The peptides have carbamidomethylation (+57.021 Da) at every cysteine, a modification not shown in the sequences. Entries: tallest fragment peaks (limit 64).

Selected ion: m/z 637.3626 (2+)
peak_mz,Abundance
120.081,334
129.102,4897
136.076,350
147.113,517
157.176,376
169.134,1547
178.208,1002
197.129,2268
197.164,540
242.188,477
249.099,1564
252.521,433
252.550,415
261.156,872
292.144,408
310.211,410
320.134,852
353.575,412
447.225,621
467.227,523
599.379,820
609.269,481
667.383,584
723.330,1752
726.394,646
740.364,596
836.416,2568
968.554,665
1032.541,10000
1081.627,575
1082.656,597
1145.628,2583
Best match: KIPVIFEADNK
Certainty: 75%
Alternatives: KIPVLFEADNK, 25%
Leucine and isoleucine cannot be told apart here.
Observed mass: 1272.711 Da
Identified fragments (first sequence): imm(F) at 120.081, y1-H2O at 129.102, y1 at 147.113, int. PV-CO at 169.134, int. PV at 197.129, b2 at 242.188, y2 at 261.156, y4 at 447.225, y6 at 723.330, y7 at 836.416, y9 at 1032.541, y10 at 1145.628

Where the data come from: The study's record names Spodoptera frugiperda and Trichoplusia ni. Recorded for this sample: strain: High Five; material: cells; extract: tryptic peptides, high pH reversed-phase prefractionated; method: MaxQuant Andromeda peak list, HCD FTMS. The proteins were cleaved with trypsin. Processing: isotope clusters collapsed and converted to charge 1; other peaks left as measured.